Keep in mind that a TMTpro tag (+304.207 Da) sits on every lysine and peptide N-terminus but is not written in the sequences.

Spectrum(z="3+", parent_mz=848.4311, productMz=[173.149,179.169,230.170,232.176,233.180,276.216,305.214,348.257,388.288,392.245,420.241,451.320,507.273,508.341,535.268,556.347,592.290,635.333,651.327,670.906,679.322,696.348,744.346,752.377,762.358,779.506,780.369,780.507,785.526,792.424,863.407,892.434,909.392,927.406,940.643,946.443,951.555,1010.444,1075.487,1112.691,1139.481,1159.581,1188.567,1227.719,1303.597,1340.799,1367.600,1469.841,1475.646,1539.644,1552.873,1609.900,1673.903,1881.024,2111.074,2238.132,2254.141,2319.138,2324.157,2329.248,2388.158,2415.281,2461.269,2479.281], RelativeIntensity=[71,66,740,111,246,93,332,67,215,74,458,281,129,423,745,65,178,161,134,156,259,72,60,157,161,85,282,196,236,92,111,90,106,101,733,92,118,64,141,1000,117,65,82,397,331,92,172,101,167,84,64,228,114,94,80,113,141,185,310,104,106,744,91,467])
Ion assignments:
* 305.214 = intact tag
* 392.245 = a1
* 420.241 = b1
* 451.320 = y1
* 507.273 = a2
* 508.341 = y2
* 535.268 = b2
* 592.290 = b3
* 651.327 = a4
* 670.906 = y7²⁺
* 679.322 = b4
* 752.377 = a5
* 762.358 = b5-H2O
* 780.369 = b5
* 863.407 = b6-CH4SO
* 909.392 = b6-H2O
* 927.406 = b6
* 940.643 = y3
* 1010.444 = b7-CH4SO
* 1112.691 = y5
* 1139.481 = b8-CH4SO
* 1227.719 = y6
* 1340.799 = y7
* 1367.600 = b10-CH4SO
* 1469.841 = y8
* 1539.644 = b12-CH4SO
* 1552.873 = y9-CH4SO
Putative peptide: DDGSTM(ox)M(ox)EIDGDKGK (confidence 99%)
PTMs: oxidation on M6 and oxidation on M7
Calculated monoisotopic mass: 2542.2713 Da
Precursor error: +0.1 ppm
Share of listed intensity explained: 52%

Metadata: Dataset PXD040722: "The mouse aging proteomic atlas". The sample derives from Mus musculus. The sample: strain: C57BL/6J; genotype: wild type; mixed in run: ages 6, 15, 24 and 30 months. Protein digestion was performed with trypsin. Instrument of acquisition: Orbitrap Fusion Lumos.